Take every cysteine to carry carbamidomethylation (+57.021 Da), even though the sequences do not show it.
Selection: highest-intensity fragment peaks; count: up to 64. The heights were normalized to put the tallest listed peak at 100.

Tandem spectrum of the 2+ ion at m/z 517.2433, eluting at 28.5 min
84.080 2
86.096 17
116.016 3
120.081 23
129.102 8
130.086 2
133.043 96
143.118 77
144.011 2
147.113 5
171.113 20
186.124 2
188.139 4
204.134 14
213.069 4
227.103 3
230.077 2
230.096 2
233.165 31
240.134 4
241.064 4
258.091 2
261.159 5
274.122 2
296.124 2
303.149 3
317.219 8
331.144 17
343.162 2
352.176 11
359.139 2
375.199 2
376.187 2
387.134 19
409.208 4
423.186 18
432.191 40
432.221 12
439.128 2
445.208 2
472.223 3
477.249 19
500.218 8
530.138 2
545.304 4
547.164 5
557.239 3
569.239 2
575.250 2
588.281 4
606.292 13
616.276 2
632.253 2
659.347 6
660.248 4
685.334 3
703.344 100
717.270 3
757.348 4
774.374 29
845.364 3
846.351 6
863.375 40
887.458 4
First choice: GICPECLGK - 99%
PTMs: only the fixed ones; Chemical formula: C42H72N12O14S2; Calculated mass: 1032.4732 Da; Share of listed intensity explained: 77%; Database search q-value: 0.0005; Order not shown by the fragments: G1-I2
Assignments: 84.080 is Imm-K-NH3 | 86.096 is Imm-L/I | 129.102 is y1-H2O | 130.086 is y1-NH3 | 133.043 is Imm-C(cam) | 143.118 is a2 | 147.113 is y1 | 171.113 is b2 | 186.124 is y2-H2O | 204.134 is y2 | 227.103 is internal-PE | 230.096 is internal-CP-CO | 258.091 is internal-CP | 274.122 is internal-IC | 303.149 is a3 | 317.219 is y3 | 331.144 is b3 | 352.176 is y6 2+ | 387.134 is internal-CPE | 423.186 is y7-H2O 2+ | 432.191 is y7 2+ | 477.249 is y4 | 500.218 is internal-ICPE | 547.164 is internal-CPEC | 557.239 is b5 | 588.281 is y5-H2O | 606.292 is y5 | 685.334 is y6-H2O | 703.344 is y6 | 717.270 is b6 | 845.364 is y7-H2O | 846.351 is y7-NH3 | 863.375 is y7
Apparently also in the isolation window: FIDNIGNNK, 2+, precursor 517.77. Ions: 261.159 is b2 | 375.199 is y3 | 376.187 is b3 | 432.221 is y4 | 545.304 is y5 | 659.347 is y6 | 774.374 is b7 | 887.458 is y8

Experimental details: Derived from Prevotella intermedia ATCC 25611 = DSM 20706. Recorded for this sample: strain: ATCC 25611. Enzyme used for proteolysis: trypsin. Instrument = Orbitrap Fusion Lumos.